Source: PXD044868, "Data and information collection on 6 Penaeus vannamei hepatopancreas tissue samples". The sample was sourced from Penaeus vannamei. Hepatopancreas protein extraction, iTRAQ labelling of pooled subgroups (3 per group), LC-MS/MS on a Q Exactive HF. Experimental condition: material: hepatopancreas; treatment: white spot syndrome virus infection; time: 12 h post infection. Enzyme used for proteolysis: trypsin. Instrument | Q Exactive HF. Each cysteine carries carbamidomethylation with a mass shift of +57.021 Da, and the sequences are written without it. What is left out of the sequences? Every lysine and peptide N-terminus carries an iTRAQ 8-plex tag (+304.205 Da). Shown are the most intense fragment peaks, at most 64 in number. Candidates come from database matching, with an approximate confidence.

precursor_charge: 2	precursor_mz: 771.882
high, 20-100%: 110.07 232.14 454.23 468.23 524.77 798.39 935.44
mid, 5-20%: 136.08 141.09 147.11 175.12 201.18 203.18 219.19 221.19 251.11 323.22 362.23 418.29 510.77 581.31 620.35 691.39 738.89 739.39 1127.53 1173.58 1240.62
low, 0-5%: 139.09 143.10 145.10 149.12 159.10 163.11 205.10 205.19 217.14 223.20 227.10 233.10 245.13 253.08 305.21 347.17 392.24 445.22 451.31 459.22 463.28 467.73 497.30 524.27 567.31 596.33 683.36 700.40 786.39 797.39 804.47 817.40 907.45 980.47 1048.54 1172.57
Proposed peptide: GYASDHIIMTM [99%]
Theoretical neutral mass: 1541.7525 Da
Backbone bonds with an ion: 8 of 10
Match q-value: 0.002
From protein: Alpha-mannosidase (C7M84_021358, A0A3R7QZR3)
Residues: 309-319
Protein's organism: Penaeus vannamei
Neutral mass: 1541.749 Da
Specificity: one end was not made by the enzyme
Order not fixed by the main ion series: Y2-A3, T10-M11
Marked peaks: 110.07 immonium H | 136.08 immonium Y | 217.14 internal IM-CO | 233.10 y2-H2O | 245.13 internal IM | 251.11 y2 | 362.23 b1 | 459.22 b6-H2O++ | 468.23 b6++ | 497.30 a2 | 524.77 b7++ | 581.31 b8++ | 596.33 b3 | 683.36 b4 | 798.39 b5 | 907.45 a6 | 935.44 b6 | 1048.54 b7